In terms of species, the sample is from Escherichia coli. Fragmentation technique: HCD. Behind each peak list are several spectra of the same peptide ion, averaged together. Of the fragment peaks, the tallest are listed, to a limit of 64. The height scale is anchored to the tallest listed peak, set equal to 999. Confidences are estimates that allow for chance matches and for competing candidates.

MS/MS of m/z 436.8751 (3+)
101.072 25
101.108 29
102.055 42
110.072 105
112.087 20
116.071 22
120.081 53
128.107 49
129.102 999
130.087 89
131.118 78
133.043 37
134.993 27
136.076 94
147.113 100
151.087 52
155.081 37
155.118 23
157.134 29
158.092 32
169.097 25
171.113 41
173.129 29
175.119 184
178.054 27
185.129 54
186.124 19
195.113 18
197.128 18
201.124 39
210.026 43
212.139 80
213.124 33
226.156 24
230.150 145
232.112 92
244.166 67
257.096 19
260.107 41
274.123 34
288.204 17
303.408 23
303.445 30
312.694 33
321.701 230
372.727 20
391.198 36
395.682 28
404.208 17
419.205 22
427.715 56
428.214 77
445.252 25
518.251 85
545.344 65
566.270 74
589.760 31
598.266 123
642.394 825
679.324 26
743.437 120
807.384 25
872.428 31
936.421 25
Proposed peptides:
  LC[Carbamidomethyl]VEQC[Carbamidomethyl]KM[Oxidation]PK: 90%
Modified residues: carbamidomethylation on C2, carbamidomethylation on C6 and oxidation on M8; Chemical formula: C53H93N15O17S3; Stretches of unproven order: C6-K7
Peaks accounted for: {"immonium Q": 101.072, "immonium K": 101.108, "immonium E": 102.055, "y1-18": 129.102, "y1-17": 130.087, "immonium C(cam)": 133.043, "y1": 147.113, "y2-18": 226.156, "y2": 244.166, "b2": 274.123, "y3": 391.198, "y6-17^2": 395.682, "y8^2": 518.251, "y9-64^2": 566.270, "y9-17^2": 589.760, "y9^2": 598.266, "y5": 679.324, "y6": 807.384, "y7-64": 872.428, "y7": 936.421}